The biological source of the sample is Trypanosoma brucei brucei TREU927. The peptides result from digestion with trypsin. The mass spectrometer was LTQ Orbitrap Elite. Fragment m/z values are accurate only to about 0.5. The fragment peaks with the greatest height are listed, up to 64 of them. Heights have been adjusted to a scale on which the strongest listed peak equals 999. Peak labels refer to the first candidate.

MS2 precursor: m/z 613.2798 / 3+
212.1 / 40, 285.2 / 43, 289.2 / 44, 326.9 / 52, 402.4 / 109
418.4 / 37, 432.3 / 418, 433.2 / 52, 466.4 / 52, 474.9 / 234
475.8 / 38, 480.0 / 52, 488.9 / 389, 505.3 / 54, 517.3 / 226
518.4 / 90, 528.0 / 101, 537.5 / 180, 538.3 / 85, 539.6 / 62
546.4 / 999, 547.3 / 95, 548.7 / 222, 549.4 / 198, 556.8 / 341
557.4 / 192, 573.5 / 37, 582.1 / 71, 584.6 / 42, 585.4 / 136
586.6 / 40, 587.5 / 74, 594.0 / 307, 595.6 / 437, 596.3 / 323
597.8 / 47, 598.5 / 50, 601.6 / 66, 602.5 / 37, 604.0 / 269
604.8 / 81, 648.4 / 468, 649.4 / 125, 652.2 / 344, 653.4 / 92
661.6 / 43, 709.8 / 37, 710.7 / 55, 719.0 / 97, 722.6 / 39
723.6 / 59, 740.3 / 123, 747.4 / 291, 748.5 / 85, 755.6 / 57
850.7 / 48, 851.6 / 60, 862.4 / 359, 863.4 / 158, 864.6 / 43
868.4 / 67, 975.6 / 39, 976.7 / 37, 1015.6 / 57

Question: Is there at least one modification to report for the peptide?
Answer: None to report.

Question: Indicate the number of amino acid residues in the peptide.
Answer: 15 residues in total.

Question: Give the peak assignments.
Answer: [(289.2, "y2 +NR"), (402.4, "y3 +L"), (517.3, "y4 +D"), (648.4, "y5 +M"), (747.4, "y6 +V"), (862.4, "y7 +D"), (975.6, "y8 +L"), (594.0, "y10^2 +PN"), (285.2, "b2 +HF"), (652.2, "b5 +DHD"), (546.4, "b9^2"), (595.6, "b10^2 +V"), (719.0, "b12^2 +MD"), (518.4, "y4 iso1"), (649.4, "y5 iso1"), (653.4, "b5 iso1"), (748.5, "y6 iso1")]

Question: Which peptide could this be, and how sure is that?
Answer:
- HFDHDPNLDVMDLNR [99%]

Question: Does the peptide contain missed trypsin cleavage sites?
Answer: Count: 0.

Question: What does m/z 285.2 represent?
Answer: It is b2 at m/z 285.2: the first 2 residues (HF), charge 1+.